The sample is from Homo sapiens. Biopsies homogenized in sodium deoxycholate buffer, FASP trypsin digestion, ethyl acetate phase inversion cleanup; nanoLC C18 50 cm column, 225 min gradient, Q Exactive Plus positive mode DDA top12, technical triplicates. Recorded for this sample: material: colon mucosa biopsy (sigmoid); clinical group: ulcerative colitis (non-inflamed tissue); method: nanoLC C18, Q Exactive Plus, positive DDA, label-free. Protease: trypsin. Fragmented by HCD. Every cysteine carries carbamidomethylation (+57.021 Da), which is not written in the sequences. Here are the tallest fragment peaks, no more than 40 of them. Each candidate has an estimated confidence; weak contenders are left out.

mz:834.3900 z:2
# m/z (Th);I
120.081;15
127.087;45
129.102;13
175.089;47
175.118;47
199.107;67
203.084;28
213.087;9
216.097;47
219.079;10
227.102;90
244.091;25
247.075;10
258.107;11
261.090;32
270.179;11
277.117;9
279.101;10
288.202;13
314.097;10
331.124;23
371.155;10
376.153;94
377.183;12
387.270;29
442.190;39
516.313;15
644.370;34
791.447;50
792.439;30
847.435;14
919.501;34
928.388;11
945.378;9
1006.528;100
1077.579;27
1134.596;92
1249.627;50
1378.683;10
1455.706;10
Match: AMSQDGASQFQEVIR picked at isotope +1
How sure: favoured, 65%
Also possible: AMSQ(+0.98)DGASQFQEVIR (outside chance, 25%)
Matched peaks (top candidate):
175.118 y1+
288.202 y2+
387.270 y3+
516.313 y4+
644.370 y5+
791.447 y6+
919.501 y7+
1006.528 y8+
1077.579 y9+
1134.596 y10+
1249.627 y11+
203.084 b2+
175.089 a2+
216.097 internal SQ
219.079 internal MS
244.091 internal QD
258.107 internal QE
331.124 internal SQD
120.081 imm F